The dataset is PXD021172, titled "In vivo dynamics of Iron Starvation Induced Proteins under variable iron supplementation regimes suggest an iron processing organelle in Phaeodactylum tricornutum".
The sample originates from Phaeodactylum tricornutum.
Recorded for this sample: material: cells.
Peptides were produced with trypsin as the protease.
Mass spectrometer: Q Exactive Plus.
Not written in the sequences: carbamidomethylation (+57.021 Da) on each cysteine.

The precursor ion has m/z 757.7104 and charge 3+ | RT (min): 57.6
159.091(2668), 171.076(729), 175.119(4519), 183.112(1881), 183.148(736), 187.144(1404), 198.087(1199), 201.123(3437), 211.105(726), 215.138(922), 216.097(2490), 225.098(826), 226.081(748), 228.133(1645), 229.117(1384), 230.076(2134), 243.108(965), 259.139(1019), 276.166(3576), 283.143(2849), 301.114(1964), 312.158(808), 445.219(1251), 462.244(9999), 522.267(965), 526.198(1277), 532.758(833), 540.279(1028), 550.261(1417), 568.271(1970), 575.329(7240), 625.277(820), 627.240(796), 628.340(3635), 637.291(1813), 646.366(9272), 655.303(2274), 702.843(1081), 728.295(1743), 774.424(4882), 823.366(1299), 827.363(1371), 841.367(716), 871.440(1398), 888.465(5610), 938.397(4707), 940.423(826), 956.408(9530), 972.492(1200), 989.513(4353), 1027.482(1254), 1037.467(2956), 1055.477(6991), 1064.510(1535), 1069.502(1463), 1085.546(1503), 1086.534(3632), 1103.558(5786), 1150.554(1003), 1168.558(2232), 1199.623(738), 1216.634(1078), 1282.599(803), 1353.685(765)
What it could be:
* EVTTHSWDVLNTNQAIWTR (0.99)
Molecular formula: C100H151N29O32; Calculated mass: 2270.1080 Da; Error: +0.6 ppm; Species: Phaeodactylum tricornutum; Observed mass: 2270.109 Da
Annotated peaks:
- y1, 175.119
- y2, 276.166
- y3, 462.244
- y4, 575.329
- y5, 646.366
- y6, 774.424
- y7, 888.465
- y8, 989.513
- y9, 1103.558
- y10, 1216.634
- b2, 229.117
- b5, 568.271
- b6, 655.303
- b8, 956.408
- b9, 1055.477
- b10, 1168.558
- b11, 1282.599
- y2-NH3, 259.139
- y3-NH3, 445.219
- y7-NH3, 871.440
- y8-NH3, 972.492
- y9-H2O, 1085.546
- y9-NH3, 1086.534
- y10-NH3, 1199.623
- b2-H2O, 211.105
- b3-H2O, 312.158
- b5-H2O, 550.261
- b6-H2O, 637.291
- b7-H2O, 823.366
- b8-H2O, 938.397
- b9-H2O, 1037.467
- b10-H2O, 1150.554
- a2, 201.123
- a5, 540.279
- a9, 1027.482
- int(NT-H2O), 198.087
- int(NT), 216.097
- int(HS), 225.098
- int(LN), 228.133
- int(NQ), 243.108
- W immonium, 159.091